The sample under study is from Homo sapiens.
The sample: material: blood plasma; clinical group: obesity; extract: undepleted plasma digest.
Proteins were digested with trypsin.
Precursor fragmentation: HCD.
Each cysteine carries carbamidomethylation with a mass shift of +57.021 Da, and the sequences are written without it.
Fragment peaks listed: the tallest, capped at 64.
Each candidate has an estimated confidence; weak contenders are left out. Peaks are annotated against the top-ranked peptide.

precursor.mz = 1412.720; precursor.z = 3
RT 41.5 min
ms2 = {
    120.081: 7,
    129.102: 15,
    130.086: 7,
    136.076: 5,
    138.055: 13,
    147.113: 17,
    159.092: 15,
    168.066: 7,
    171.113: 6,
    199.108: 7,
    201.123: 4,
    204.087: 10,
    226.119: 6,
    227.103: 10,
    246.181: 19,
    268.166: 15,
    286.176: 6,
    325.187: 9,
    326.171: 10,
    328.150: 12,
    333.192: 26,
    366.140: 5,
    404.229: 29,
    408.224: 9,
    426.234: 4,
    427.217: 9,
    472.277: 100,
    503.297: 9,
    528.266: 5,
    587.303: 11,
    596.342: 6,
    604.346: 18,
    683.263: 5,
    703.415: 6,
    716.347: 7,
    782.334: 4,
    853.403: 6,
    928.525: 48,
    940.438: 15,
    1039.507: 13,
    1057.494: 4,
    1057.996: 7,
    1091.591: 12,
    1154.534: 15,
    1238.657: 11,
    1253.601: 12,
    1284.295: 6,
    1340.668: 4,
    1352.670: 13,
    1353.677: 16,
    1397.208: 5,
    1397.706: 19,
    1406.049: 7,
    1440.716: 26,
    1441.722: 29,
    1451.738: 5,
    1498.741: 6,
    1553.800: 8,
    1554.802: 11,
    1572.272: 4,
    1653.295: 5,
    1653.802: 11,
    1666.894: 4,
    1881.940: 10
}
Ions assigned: {"147.113": "y1", "333.192": "y2", "404.229": "y3", "503.297": "y4", "604.346": "y5", "703.415": "y6", "928.525": "y9", "1091.591": "y10", "1238.657": "y11", "1353.677": "y12", "1440.716": "y13", "1553.800": "y14", "1666.894": "y15", "129.102": "y1-H2O", "130.086": "y1-NH3", "226.119": "int(PGA)", "268.166": "int(ATL-H2O)", "286.176": "int(ATL)", "325.187": "int(PGAV)", "426.234": "int(PGAVT)", "120.081": "Imm-F", "136.076": "Imm-Y", "159.092": "Imm-W", "1441.722": "y13 13C", "1554.802": "y14 13C"}
Peptide candidates:
1. AN(deam)PTVTLFPPSSEELQANKATLVCLISDFYPGAVTVAWK	30%
2. ANPTVTLFPPSSEELQAN(deam)KATLVCLISDFYPGAVTVAWK	30%
3. ANPTVTLFPPSSEELQ(deam)ANKATLVCLISDFYPGAVTVAWK	15%
4. ANPTVTLFPPSSEELQANKATLVCLISDFYPGAVTVAWK with an M+1 precursor	10%
Precursor neutral mass: 4235.138 Da